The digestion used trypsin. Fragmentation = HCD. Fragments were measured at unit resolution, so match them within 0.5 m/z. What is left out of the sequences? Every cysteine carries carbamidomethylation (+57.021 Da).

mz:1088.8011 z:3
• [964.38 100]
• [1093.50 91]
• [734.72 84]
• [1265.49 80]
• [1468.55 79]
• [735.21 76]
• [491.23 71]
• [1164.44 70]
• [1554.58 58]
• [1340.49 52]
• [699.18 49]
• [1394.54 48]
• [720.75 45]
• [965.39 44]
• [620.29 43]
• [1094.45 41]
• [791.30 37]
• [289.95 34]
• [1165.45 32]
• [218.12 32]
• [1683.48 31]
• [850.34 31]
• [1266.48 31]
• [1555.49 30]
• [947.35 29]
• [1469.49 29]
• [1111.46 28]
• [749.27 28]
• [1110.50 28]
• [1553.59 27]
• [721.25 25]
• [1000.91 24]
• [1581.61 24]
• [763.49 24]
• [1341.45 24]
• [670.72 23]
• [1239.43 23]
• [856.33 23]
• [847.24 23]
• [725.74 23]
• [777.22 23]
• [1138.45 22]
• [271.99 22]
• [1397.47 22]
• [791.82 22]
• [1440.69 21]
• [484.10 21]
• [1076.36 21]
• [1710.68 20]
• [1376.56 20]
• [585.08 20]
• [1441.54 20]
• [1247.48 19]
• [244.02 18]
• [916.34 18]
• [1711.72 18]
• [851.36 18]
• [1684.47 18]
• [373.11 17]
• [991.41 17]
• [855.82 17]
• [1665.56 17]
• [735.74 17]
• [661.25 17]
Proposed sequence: TKCDRWSGFSDGAIECETAENTEECIAK (confidence 0.99)
Modifications: only the fixed ones; Monoisotopic mass: 3263.3805 Da; Bond coverage: 19 of 27; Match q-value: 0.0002; Observed mass: 3263.381 Da
Fragment ions: y2 = 218.12 | b3-NH3 = 373.11 | y4 = 491.23 | y5 = 620.29 | b5 = 661.25 | b11++ = 670.72 | b12++ = 699.18 | b13++ = 734.72 | y6 = 749.27 | b14++ = 791.30 | b6 = 847.24 | y7 = 850.34 | y7 M+1 = 851.36 | b15++ = 856.33 | b7-H2O = 916.34 | y8-NH3 = 947.35 | y8 = 964.38 | y8 M+1 = 965.39 | b8 = 991.41 | b17++ = 1000.91 | y9-NH3 = 1076.36 | y9 = 1093.50 | y9 M+1 = 1094.45 | a9 = 1110.50 | b9 = 1138.45 | y10 = 1164.44 | y10 M+1 = 1165.45 | y11-H2O = 1247.48 | y11 = 1265.49 | y11 M+1 = 1266.48 | b11 = 1340.49 | b11 M+1 = 1341.45 | y12-H2O = 1376.56 | y12 = 1394.54 | b12 = 1397.47 | b13 = 1468.55 | b13 M+1 = 1469.49 | y13 = 1554.58 | y13 M+1 = 1555.49 | b14 = 1581.61 | y14 = 1683.48 | y14 M+1 = 1684.47 | b15 = 1710.68 | b15 M+1 = 1711.72